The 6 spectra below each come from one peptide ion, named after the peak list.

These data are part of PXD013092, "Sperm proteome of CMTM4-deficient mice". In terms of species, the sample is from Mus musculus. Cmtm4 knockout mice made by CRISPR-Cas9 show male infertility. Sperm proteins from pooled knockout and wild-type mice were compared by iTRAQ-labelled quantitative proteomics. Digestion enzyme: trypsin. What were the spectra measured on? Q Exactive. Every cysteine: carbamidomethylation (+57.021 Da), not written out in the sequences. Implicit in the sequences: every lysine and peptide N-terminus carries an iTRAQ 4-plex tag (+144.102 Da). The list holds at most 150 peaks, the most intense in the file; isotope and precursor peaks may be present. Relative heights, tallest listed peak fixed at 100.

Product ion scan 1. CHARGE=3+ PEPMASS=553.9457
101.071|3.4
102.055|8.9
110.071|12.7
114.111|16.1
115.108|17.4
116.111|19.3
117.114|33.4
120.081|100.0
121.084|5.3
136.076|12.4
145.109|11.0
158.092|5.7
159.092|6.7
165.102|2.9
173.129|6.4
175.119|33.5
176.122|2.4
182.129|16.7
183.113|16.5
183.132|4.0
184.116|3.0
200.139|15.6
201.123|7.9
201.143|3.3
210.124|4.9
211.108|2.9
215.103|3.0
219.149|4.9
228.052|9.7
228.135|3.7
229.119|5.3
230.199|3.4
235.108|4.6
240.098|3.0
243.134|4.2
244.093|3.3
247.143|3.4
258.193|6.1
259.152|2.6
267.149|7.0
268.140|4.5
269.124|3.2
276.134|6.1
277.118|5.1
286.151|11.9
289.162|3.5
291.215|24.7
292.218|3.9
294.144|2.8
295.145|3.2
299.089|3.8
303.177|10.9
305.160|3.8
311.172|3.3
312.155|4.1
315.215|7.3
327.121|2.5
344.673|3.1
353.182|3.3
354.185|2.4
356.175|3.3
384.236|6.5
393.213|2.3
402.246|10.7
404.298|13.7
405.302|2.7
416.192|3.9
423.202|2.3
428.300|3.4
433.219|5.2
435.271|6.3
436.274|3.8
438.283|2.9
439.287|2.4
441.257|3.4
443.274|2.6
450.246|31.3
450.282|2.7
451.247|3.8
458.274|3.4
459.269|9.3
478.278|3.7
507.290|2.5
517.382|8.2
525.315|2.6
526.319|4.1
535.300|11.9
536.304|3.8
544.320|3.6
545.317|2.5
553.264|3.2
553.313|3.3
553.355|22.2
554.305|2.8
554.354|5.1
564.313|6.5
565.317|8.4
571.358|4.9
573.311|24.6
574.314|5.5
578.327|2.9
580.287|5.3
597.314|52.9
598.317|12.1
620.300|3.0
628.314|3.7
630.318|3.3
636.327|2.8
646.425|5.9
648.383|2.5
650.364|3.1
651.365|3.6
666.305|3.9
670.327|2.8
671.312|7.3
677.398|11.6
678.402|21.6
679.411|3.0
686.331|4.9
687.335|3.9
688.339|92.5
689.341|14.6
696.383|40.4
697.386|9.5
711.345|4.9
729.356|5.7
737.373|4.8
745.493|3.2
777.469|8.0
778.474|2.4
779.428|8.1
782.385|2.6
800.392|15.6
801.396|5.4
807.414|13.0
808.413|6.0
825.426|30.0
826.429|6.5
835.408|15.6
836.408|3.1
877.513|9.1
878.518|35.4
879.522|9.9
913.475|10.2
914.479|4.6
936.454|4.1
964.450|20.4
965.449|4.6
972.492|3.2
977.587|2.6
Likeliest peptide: LGSGNDFEVFFQR (confidence 99%)
Error: -1.3 ppm; Species: Mus musculus
Assigned peaks:
mz,ion
101.07,imm(Q)
102.06,imm(E)
114.11,tag reporter
115.11,tag reporter
116.11,tag reporter
117.11,tag reporter
120.08,imm(F)
121.08,imm(F) 13C
145.11,whole tag
158.09,y1-NH3
175.12,y1
176.12,y1 13C
201.12,int(EV-CO)
211.11,int(EV-H2O)
219.15,int(VF-CO)
229.12,int(EV)
230.20,a1
247.14,int(VF)
258.19,b1
267.15,int(FF-CO)
276.13,int(FQ)
277.12,int(FE)
286.15,y2-NH3
295.15,int(FF)
303.18,y2
315.22,b2
384.24,b3-H2O
402.25,b3
423.20,int(FFQ)
433.22,y3-NH3
441.26,b4-H2O
450.25,y3
451.25,y3 13C
459.27,b4
545.32,a5
573.31,b5
574.31,b5 13C
580.29,y4-NH3
597.31,y4
598.32,y4 13C
670.33,b6-H2O
671.31,b6-NH3
688.34,b6
689.34,b6 13C
696.38,y5
697.39,y5 13C
807.41,y6-H2O
808.41,y6-H2O 13C
825.43,y6
826.43,y6 13C
835.41,b7
836.41,b7 13C
936.45,a8
964.45,b8
965.45,b8 13C
972.49,y7

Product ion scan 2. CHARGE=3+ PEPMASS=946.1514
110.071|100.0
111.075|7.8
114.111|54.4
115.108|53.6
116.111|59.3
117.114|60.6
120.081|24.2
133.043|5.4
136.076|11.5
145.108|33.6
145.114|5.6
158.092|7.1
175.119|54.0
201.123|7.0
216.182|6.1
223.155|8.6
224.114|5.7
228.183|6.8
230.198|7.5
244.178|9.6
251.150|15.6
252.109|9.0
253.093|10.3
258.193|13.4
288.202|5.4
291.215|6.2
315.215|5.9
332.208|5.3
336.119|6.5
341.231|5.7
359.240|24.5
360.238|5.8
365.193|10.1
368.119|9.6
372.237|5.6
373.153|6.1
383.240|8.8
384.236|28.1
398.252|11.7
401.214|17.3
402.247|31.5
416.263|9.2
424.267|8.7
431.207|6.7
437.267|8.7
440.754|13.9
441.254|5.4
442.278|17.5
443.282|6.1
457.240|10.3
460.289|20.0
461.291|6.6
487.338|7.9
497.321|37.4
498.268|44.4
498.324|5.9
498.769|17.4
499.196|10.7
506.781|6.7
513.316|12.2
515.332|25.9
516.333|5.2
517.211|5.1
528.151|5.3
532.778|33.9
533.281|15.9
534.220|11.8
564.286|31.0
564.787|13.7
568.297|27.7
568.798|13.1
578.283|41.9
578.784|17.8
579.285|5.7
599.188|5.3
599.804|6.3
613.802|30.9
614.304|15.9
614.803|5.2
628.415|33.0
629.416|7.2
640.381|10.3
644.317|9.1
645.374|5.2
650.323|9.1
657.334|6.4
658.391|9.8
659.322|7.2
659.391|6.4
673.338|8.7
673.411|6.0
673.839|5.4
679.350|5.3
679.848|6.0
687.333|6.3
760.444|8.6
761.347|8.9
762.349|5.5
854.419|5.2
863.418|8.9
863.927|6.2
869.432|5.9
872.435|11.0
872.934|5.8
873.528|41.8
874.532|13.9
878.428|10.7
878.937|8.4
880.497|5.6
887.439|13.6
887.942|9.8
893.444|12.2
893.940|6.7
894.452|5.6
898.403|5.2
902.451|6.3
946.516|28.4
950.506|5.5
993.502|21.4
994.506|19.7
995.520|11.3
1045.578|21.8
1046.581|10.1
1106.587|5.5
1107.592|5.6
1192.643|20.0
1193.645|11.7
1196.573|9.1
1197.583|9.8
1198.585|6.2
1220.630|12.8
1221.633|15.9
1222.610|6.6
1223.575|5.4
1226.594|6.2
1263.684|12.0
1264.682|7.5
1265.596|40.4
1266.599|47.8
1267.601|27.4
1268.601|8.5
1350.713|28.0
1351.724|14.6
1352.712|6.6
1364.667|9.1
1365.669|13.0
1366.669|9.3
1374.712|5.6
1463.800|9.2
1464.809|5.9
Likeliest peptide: VASILHDDCAFLSAFGDLSKPER (confidence 99%)
Error: -5.1 ppm; Species: Mus musculus
Assigned peaks:
mz,ion
110.07,imm(H)
111.08,imm(H) 13C
114.11,tag reporter
115.11,tag reporter
116.11,tag reporter
117.11,tag reporter
120.08,imm(F)
133.04,imm(C(cam))
145.11,whole tag
158.09,y1-NH3
175.12,y1
201.12,int(SI)
216.18,a1
223.16,int(LH-CO)
244.18,b1
251.15,int(LH)
253.09,int(HD)
315.22,b2
360.24,int(SK)
368.12,int(HDD)
383.24,b6^2
384.24,b3-H2O
401.21,y3
402.25,b3
437.27,y6^2
440.75,b7^2
441.25,b7^2 13C
487.34,a4
497.32,b4-H2O
498.27,b8^2
498.32,b4-H2O 13C
498.77,b8^2 13C
515.33,b4
516.33,b4 13C
528.15,int(HDDC)
578.28,b9^2
578.78,b9^2 13C
579.29,b9^2 13C2
613.80,b10^2
614.30,b10^2 13C
614.80,b10^2 13C2
628.42,b5
629.42,b5 13C
673.41,y4
687.33,b11^2
760.44,y5
873.53,y6
874.53,y6 13C
880.50,b7
887.44,b15-H2O^2
887.94,b15-H2O^2 13C
1045.58,y8
1046.58,y8 13C
1192.64,y9
1193.65,y9 13C
1226.59,b10
1263.68,y10
1264.68,y10 13C
1350.71,y11
1351.72,y11 13C
1463.80,y12
1464.81,y12 13C

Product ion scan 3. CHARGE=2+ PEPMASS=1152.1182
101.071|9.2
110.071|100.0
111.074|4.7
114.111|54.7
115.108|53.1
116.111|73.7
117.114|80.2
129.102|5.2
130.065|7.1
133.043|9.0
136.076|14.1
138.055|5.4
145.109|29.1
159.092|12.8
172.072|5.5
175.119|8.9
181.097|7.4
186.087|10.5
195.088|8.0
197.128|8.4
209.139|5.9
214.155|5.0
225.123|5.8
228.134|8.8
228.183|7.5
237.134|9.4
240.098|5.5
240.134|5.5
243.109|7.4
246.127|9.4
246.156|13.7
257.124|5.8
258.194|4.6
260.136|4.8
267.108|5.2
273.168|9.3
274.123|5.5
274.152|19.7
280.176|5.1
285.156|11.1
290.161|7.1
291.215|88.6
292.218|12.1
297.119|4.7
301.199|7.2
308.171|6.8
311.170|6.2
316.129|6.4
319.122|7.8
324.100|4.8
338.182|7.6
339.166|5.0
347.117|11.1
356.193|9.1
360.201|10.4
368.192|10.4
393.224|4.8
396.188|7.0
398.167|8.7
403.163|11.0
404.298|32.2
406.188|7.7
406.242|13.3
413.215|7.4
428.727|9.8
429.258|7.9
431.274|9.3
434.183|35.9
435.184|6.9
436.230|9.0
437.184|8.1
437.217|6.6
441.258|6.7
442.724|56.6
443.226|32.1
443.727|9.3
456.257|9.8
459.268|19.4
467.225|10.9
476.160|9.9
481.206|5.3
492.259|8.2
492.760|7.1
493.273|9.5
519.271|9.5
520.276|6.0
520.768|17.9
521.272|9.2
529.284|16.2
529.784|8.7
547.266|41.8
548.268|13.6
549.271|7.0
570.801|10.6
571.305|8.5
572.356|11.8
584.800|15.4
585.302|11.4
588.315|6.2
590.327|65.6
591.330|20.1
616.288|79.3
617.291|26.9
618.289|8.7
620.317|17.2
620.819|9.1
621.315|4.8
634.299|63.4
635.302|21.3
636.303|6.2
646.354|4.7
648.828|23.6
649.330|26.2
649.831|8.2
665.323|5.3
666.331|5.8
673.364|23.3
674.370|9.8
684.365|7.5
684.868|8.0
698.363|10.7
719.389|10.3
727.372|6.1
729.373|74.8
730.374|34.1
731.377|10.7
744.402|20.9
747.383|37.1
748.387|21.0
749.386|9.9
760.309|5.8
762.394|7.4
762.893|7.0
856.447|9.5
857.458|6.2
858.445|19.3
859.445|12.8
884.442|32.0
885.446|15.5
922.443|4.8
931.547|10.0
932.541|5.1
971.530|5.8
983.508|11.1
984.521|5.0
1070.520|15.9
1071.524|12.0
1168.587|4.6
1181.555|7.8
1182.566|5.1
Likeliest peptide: QSVIGDINIGACPAMLDLK (confidence 90%)
Error: -2.2 ppm; Species: Mus musculus
Assigned peaks:
mz,ion
101.07,imm(Q)
114.11,tag reporter
115.11,tag reporter
116.11,tag reporter
117.11,tag reporter
133.04,imm(C(cam))
145.11,whole tag
273.17,b1
291.22,y1
292.22,y1 13C
360.20,b2
404.30,y2
431.27,a3
441.26,b3-H2O
459.27,b3
572.36,b4
727.37,b6-NH3
744.40,b6
931.55,y7
971.53,b8

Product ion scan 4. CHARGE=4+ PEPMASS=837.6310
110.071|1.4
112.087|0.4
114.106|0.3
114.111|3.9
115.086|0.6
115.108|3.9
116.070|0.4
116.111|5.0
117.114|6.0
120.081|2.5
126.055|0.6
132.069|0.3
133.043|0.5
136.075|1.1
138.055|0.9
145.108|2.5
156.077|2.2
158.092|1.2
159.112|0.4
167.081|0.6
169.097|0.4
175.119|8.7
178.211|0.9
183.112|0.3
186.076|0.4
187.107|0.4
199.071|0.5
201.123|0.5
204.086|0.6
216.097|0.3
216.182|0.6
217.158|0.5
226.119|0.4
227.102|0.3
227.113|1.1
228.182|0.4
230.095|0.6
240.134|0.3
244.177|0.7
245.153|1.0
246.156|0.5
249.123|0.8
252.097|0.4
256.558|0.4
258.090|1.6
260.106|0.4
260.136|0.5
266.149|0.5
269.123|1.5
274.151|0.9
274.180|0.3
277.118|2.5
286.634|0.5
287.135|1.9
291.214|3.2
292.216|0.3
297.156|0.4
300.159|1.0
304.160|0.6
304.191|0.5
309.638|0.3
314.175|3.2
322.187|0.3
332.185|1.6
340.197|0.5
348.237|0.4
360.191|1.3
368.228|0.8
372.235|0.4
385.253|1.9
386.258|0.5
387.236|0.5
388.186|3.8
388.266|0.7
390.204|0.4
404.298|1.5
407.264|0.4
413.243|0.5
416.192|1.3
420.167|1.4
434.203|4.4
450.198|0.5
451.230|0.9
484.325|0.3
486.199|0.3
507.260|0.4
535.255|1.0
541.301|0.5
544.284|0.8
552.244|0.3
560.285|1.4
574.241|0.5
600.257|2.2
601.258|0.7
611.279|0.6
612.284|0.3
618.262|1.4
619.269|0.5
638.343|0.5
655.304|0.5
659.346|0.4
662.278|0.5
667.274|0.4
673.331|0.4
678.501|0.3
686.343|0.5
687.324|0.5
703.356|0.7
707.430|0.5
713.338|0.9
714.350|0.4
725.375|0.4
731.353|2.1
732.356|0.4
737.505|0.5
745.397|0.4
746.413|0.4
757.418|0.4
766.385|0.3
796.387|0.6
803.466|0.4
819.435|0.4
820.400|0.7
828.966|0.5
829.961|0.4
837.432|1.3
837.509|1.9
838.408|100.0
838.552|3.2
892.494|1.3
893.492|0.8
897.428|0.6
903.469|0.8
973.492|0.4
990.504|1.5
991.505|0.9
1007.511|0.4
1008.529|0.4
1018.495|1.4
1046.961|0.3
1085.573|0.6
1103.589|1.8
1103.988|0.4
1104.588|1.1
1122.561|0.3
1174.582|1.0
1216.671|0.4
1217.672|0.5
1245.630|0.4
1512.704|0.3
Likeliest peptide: DCPTLPCVEGCECQSGHILSGTTCVPLR (confidence 90%)
Error: -1.4 ppm
Assigned peaks:
mz,ion
110.07,imm(H)
112.09,imm(R-NH3)
114.11,tag reporter
114.11,tag reporter
115.11,tag reporter
116.11,tag reporter
117.11,tag reporter
133.04,imm(C(cam))
145.11,whole tag
158.09,y1-NH3
175.12,y1
260.14,b1
368.23,y3-NH3
385.25,y3
386.26,y3 13C
420.17,b2
484.33,y4
486.20,int(PCVE)
600.26,b4-H2O
601.26,b4-H2O 13C
618.26,b4
619.27,b4 13C
703.36,a5
713.34,b5-H2O
731.35,b5
732.36,b5 13C
745.40,y6
903.47,y8
990.50,y9
991.51,y9 13C
1085.57,y10-H2O
1103.59,y10
1104.59,y10 13C
1216.67,y11
1217.67,y11 13C

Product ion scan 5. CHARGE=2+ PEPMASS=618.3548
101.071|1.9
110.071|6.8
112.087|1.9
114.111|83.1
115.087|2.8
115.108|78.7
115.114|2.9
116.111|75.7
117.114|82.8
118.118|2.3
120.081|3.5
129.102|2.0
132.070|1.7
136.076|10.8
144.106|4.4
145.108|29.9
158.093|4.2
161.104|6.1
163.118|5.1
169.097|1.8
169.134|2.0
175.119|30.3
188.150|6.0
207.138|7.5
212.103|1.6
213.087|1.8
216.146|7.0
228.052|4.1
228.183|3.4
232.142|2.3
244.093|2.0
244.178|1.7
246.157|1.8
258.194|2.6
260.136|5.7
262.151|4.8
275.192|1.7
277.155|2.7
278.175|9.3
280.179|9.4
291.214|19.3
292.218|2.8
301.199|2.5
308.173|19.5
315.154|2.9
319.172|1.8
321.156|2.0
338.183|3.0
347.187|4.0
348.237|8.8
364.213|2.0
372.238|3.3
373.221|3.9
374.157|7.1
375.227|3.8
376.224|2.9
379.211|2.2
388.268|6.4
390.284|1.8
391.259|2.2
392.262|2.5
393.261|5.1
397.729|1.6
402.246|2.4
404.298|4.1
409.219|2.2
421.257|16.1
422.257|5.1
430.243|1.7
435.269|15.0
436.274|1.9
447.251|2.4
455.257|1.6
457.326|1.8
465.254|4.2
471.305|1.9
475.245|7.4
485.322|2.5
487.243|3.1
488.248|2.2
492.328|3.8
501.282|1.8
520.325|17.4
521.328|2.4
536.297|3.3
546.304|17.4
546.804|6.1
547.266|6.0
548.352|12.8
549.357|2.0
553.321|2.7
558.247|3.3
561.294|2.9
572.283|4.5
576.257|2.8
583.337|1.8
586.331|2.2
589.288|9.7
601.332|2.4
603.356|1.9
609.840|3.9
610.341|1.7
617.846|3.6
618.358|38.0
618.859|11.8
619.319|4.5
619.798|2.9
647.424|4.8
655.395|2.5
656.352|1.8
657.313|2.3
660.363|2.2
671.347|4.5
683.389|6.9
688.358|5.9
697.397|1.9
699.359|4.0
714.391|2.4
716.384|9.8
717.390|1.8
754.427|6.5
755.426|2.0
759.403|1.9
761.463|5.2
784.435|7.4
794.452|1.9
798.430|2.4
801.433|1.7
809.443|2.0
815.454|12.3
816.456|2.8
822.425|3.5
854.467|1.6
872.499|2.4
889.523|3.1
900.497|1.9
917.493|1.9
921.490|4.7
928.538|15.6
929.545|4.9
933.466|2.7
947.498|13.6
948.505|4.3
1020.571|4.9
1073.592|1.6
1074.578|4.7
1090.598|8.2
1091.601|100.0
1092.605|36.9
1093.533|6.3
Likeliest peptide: AMQNVLSGK (confidence 99%)
Error: +0.3 ppm; Species: Mus musculus
Assigned peaks:
mz,ion
101.07,imm(Q)
114.11,tag reporter
115.11,tag reporter
115.11,tag reporter
116.11,tag reporter
117.11,tag reporter
118.12,tag reporter 13C
145.11,whole tag
188.15,a1
216.15,b1
291.21,y1
292.22,y1 13C
347.19,b2
348.24,y2
435.27,y3
436.27,y3 13C
447.25,a3
475.25,b3
548.35,y4
549.36,y4 13C
561.29,a4
589.29,b4
609.84,parent-NH3^2
610.34,parent-NH3^2 13C
618.36,parent^2
618.86,parent^2 13C
647.42,y5
660.36,a5
688.36,b5
761.46,y6
872.50,y7-NH3
889.52,y7
1020.57,y8

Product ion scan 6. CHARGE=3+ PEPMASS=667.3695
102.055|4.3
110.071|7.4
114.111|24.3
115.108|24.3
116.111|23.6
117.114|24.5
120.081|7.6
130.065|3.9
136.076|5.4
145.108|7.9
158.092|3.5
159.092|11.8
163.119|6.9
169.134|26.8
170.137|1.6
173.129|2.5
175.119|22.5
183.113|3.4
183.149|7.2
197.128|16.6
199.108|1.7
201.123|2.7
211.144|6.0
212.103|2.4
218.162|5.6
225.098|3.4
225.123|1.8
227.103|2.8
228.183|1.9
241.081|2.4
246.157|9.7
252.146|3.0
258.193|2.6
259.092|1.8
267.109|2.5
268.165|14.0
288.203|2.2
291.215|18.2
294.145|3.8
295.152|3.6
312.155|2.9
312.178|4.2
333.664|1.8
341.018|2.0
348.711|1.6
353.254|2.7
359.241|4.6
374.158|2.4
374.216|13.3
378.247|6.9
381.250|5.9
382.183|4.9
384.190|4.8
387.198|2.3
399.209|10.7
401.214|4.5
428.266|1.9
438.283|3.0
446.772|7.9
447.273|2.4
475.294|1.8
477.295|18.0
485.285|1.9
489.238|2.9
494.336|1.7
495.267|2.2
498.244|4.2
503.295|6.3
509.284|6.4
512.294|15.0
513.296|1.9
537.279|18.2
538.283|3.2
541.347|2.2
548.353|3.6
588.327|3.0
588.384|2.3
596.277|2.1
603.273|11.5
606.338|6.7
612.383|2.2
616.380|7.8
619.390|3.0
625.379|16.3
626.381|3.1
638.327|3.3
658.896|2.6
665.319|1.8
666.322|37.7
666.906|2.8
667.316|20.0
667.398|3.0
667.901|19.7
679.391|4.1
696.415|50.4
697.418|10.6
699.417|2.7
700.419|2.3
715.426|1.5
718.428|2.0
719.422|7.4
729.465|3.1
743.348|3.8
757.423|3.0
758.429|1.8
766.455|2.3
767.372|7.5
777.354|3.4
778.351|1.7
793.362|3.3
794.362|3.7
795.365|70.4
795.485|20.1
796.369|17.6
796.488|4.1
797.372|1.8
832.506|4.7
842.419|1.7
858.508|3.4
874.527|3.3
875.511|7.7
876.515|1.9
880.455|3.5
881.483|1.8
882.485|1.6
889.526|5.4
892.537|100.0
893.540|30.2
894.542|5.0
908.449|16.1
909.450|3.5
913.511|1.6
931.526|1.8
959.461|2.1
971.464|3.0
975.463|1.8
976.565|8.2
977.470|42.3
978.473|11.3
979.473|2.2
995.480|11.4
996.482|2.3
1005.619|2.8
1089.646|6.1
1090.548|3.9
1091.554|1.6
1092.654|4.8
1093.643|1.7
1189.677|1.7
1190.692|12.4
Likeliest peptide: TQYEEISIPVALLSHR (confidence 99%)
Error: +0.3 ppm; Species: Mus musculus
Assigned peaks:
mz,ion
102.06,imm(E)
110.07,imm(H)
114.11,tag reporter
115.11,tag reporter
116.11,tag reporter
117.11,tag reporter
136.08,imm(Y)
145.11,whole tag
158.09,y1-NH3
169.13,int(PV-CO)
170.14,int(PV-CO) 13C
173.13,int(IS-CO)
175.12,y1
183.11,int(IS-H2O)
183.15,int(IP-CO)
197.13,int(PV)
201.12,int(IS)
211.14,int(IP)
218.16,a1
225.10,int(SH)
241.08,int(EE-H2O)
246.16,b1
259.09,int(EE)
268.17,int(PVA)
295.15,y2-NH3
312.18,y2
348.71,y6^2
374.22,b2
381.25,int(IPVA)
382.18,y3-NH3
399.21,y3
446.77,y8^2
447.27,y8^2 13C
494.34,int(PVALL)
495.27,y4-NH3
509.28,a3
512.29,y4
513.30,y4 13C
537.28,b3
538.28,b3 13C
625.38,y5
626.38,y5 13C
679.39,y6-NH3
696.42,y6
697.42,y6 13C
767.37,a5
777.35,b5-H2O
778.35,b5-H2O 13C
795.37,b5
795.49,y7
796.37,b5 13C
796.49,y7 13C
797.37,b5 13C2
874.53,y8-H2O
875.51,y8-NH3
876.52,y8-NH3 13C
880.46,a6
892.54,y8
893.54,y8 13C
894.54,y8 13C2
908.45,b6
909.45,b6 13C
977.47,b7-H2O
978.47,b7-H2O 13C
979.47,b7-H2O 13C2
995.48,b7
996.48,b7 13C
1005.62,y9
1090.55,b8-H2O
1091.55,b8-H2O 13C
1092.65,y10